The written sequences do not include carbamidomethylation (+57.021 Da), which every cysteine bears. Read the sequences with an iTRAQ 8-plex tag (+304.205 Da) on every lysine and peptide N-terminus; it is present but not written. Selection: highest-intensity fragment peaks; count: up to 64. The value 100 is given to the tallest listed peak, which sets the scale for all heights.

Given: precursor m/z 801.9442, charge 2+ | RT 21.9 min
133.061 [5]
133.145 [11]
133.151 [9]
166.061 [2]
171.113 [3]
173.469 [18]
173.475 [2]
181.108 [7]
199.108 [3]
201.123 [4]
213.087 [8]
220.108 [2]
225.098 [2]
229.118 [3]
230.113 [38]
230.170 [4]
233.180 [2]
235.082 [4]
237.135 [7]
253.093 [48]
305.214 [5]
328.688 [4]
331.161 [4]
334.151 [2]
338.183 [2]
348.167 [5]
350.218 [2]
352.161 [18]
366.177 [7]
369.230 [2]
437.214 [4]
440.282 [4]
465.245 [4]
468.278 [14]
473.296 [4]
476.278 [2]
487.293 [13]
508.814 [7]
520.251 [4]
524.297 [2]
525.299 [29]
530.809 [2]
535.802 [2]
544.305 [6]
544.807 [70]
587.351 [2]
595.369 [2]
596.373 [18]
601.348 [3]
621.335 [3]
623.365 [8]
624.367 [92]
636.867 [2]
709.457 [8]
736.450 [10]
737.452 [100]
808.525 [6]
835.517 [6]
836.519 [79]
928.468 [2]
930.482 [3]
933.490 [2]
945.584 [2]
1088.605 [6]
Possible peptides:
1) YGVIVHDIATPN, probability 0.99
Modifications: only the fixed ones; Molecular formula: C66[13C]7H115N18[15N]O21; Calculated mass: 1601.8720 Da; Share of listed intensity explained: 81%; Bond coverage: 11 of 11; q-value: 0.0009; From protein: Mannose-1-phosphate guanyltransferase (PSA1, P41940); Protein positions: 144-155; Organism: Saccharomyces cerevisiae
Interpreted peaks: 133.061: y1+, 171.113: internal TP-CO, 199.108: internal TP, 201.123: internal DI-CO, 213.087: y2-NH3+, 225.098: internal HD-CO, 229.118: internal DI, 230.113: y2+, 237.135: internal VH, 253.093: internal HD, 305.214: whole tag, 331.161: y3+, 350.218: internal IVH, 352.161: internal VHD, 366.177: internal HDI, 437.214: internal HDIA, 440.282: a1+, 465.245: internal IVHD, 468.278: b1+, 487.293: b6++, 525.299: b2+, 535.802: b7-H2O++, 544.807: b7++, 596.373: a3+, 601.348: b8++, 624.367: b3+, 636.867: b9++, 709.457: a4+, 737.452: b4+, 808.525: a5+, 836.519: b5+, 1088.605: b7+

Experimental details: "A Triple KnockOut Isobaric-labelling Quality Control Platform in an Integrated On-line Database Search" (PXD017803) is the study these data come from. The origin of the sample is Saccharomyces cerevisiae. Enzyme: trypsin. Fragmented by HCD.